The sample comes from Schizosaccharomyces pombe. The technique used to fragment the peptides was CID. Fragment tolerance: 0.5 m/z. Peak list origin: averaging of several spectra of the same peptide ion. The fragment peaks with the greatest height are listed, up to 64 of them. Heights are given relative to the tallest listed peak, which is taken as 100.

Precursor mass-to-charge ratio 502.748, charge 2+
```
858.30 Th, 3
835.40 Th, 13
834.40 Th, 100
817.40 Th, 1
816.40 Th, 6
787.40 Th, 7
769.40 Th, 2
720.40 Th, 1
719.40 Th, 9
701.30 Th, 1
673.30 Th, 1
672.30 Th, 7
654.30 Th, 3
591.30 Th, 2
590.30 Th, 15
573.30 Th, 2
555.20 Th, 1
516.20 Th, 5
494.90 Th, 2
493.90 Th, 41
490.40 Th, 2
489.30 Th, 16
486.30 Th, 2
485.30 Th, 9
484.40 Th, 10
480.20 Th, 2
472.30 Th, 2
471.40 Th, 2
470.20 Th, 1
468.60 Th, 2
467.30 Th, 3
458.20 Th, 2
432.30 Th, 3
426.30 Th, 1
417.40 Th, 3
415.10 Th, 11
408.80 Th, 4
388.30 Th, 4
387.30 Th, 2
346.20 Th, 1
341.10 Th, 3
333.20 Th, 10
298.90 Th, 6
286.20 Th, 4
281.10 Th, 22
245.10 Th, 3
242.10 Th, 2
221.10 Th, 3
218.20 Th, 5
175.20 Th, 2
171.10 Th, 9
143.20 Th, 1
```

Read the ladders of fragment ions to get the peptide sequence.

Precursor: m/z 502.748; charge: 2+; neutral mass: 1003.481 Da.

y ladder, read from the C-terminal end, beginning with water plus a proton (19.018):
y2 218.20: +199.18 = possibly A + K/Q (order not shown)
y3 333.20: +115.00 = D
y4 432.30: +99.10 = V
y5 489.30: +57.00 = G
y6 590.30: +101.00 = T
y7 719.40: +129.10 = E
y8 834.40: +115.00 = D
What is left from the last y ion to MH+: 170.09 = possibly A + V, or G + L/I (order not shown)

b fragments, read from the N-terminus, starting with one proton (1.007):
b2 171.10: +170.09 = possibly A + V, or G + L/I (order not shown)
b3 286.20: +115.10 = D
b4 415.10: +128.90 = E
b5 516.20: +101.10 = T
b ion 672.30: +156.10 = possibly R, or G + V (order not shown)
b ion 787.40: +115.10 = D
b ion 858.30: +70.90 = A
Going from the last b ion to the whole peptide (MH+ minus water): 128.18 = K/Q

These singly charged ions give only part of the sequence: {170.09}DETGVDA(K/Q).

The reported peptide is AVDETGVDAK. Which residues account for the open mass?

AV accounts for the 170.09 gap (calc. 170.106).
Calculated mass 1003.482 Da; observed 1003.481 Da.

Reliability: 0.99
Assignments:
- b2, 171.10
- y2, 218.20
- y5 2+, 245.10
- b3, 286.20
- y3, 333.20
- a4, 387.30
- b4, 415.10
- y4, 432.30
- y9 2+, 467.30
- y5, 489.30
- y5 isotope, 490.40
- parent-H2O 2+, 493.90
- b5, 516.20
- y6, 590.30
- y6 isotope, 591.30
- b7-H2O, 654.30
- b7, 672.30
- b7 isotope, 673.30
- y7, 719.40
- y7 isotope, 720.40
- b8-H2O, 769.40
- b8, 787.40
- y8-H2O, 816.40
- y8, 834.40
- y8 isotope, 835.40
- b9, 858.30